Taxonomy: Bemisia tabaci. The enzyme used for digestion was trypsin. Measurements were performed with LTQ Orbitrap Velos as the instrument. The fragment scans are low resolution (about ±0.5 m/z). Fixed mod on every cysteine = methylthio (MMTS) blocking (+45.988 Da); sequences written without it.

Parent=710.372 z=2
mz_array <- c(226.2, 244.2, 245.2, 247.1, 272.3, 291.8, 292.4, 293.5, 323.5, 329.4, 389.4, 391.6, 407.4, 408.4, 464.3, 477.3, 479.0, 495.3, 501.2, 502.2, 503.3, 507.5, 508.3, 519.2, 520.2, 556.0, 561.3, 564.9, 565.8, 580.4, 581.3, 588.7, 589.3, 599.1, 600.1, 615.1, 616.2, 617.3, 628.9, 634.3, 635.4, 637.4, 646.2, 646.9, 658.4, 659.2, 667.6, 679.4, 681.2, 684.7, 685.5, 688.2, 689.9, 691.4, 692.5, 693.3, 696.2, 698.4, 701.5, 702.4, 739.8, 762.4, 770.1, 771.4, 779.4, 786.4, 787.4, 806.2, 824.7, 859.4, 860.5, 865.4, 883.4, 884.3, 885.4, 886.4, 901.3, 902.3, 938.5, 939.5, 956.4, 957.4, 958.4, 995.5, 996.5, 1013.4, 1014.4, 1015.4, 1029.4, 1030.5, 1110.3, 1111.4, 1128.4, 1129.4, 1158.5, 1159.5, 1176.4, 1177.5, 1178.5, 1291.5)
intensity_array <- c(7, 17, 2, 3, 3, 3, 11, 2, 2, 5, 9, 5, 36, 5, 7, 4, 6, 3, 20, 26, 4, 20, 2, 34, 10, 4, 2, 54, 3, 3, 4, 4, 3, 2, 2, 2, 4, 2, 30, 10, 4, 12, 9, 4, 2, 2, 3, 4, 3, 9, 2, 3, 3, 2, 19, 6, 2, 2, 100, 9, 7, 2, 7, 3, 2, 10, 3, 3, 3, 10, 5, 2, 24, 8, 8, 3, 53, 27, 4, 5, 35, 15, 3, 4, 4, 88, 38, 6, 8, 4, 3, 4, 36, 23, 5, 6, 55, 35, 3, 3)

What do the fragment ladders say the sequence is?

From precursor m/z 710.372 and charge 2+, the neutral mass comes to 1418.729 Da.

y ladder, starting at 19.018 for water plus a proton, read from the C-terminus:
y2 244.2: +225.2 = a gap that could be K/Q + P
y4 519.2: +275.0 = a gap that could be F + K/Q, or K/Q + M(+15.99)
y5 634.3: +115.1 = D
y6 762.4: +128.1 = K/Q
y7 859.4: +97.0 = P
y8 956.4: +97.0 = P
y9 1013.4: +57.0 = G
y10 1128.4: +115.0 = D
From the final y ion to the full peptide (MH+): 291.3 = a gap that could be K/Q + Y

b series, N-terminal end first, starting from the mass of a proton (1.007):
b? 407.4: +406.4 = an open gap
b? 464.3: +56.9 = G
b? 561.3: +97.0 = P
b? 658.4: +97.1 = P
b? 786.4: +128.0 = K/Q
b? 901.3: +114.9 = D
b? 1029.4: +128.1 = K/Q
b? 1176.4: +147.0 = F
(MH+ - H2O) less the final b ion: 225.3 = a gap that could be K/Q + P

From these steps alone: [291.3]DGPP(K/Q)D(K/Q)F[225.2].

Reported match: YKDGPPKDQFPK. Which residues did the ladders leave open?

The gap of 291.3 is YK, calculated 291.158.
The gap of 225.2 is PK, calculated 225.148.
Calculated mass 1418.719 Da; observed 1418.729 Da.

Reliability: 90%
Fragment matches: y2 244.2, y4 519.2, y5 634.3, y6 762.4, y7 859.4, y8 956.4, y9 1013.4, y9++ 507.5, y10 1128.4, y10++ 564.9, y11++ 628.9, b3 407.4, b4 464.3, b5 561.3, b6 658.4, b7 786.4, b8 901.3, b9 1029.4, b10 1176.4, b11++ 637.4, y4-H2O 501.2, y4-NH3 502.2, y5-H2O 616.2, y8-H2O 938.5, y9-H2O 995.5, b8-H2O 883.4, b10-H2O 1158.5, b10-NH3 1159.5, precursor-H2O++ 701.5, b3 M+1 408.4, y4-NH3 M+1 503.3, y4 M+1 520.2, y5 M+1 635.4, b7 M+1 787.4, y7 M+1 860.5, b8 M+1 902.3, y8 M+1 957.4, y9 M+1 1014.4, b9 M+1 1030.5, y10 M+1 1129.4, b10 M+1 1177.5